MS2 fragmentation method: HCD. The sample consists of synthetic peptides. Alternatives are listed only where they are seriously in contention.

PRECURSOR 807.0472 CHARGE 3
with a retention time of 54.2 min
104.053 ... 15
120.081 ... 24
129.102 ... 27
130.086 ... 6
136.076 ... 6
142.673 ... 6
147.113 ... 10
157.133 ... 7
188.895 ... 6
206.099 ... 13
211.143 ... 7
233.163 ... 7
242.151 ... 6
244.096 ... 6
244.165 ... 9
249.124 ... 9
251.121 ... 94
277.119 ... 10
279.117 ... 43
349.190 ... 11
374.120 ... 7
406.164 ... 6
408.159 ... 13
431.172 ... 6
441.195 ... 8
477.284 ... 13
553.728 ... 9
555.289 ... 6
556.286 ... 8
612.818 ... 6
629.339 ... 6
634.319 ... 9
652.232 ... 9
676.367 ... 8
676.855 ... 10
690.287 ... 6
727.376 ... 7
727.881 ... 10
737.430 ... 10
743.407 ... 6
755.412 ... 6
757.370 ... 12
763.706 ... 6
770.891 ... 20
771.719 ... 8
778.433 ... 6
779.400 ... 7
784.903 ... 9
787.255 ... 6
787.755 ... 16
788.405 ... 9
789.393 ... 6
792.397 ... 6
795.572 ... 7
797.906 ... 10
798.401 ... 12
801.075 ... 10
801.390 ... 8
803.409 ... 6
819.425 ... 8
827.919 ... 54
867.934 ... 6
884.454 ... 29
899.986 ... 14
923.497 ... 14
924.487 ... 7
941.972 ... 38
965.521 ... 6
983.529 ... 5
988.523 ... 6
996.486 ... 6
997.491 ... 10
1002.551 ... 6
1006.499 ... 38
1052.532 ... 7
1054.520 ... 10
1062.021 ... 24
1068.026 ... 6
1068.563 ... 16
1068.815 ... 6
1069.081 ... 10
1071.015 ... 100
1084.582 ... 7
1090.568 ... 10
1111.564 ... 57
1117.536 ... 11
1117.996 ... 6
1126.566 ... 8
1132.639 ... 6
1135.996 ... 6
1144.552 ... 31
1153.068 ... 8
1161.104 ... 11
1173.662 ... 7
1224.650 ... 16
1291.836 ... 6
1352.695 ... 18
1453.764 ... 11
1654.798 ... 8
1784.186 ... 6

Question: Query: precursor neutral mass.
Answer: From (m/z − 1.00728) × 3 we get 2418.120 Da.

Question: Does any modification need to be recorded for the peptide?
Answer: No, nothing to report.

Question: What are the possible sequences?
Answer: MFEEDINSTGALGMDAFIKAMK, firm, 99%

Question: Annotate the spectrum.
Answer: y20++ at 1071.02 | a2 at 251.12 | y10 at 1111.56 | y16++ at 827.92 | b2 at 279.12 | y18++ at 941.97 | y19++ at 1006.50 | y21++ at 1144.55 | y17++ at 884.45 | y1-H2O at 129.10 | immonium F at 120.08 | y20-H2O++ at 1062.02 | y15++ at 770.89 | y13 at 1352.70 | y11 at 1224.65 | immonium M at 104.05 | y8 at 923.50 | y4 at 477.28 | b3 at 408.16 | y14 at 1453.76 | y3 at 349.19 | y19-H2O++ at 997.49 | y1 at 147.11 | y14++ iso1 at 727.88 | y6 at 737.43 | y13++ at 676.86 | internal FE at 277.12 | b5 at 652.23 | internal FE-CO at 249.12 | y16 at 1654.80 | y10++ at 556.29 | internal EED at 374.12 | y14++ at 727.38 | internal GAL at 242.15 | y1-NH3 at 130.09 | internal FEE at 406.16 | y11++ at 612.82

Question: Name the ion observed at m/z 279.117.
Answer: The peak at m/z 279.117 comes from b2, that is, the first 2 residues (MF), charge 1+.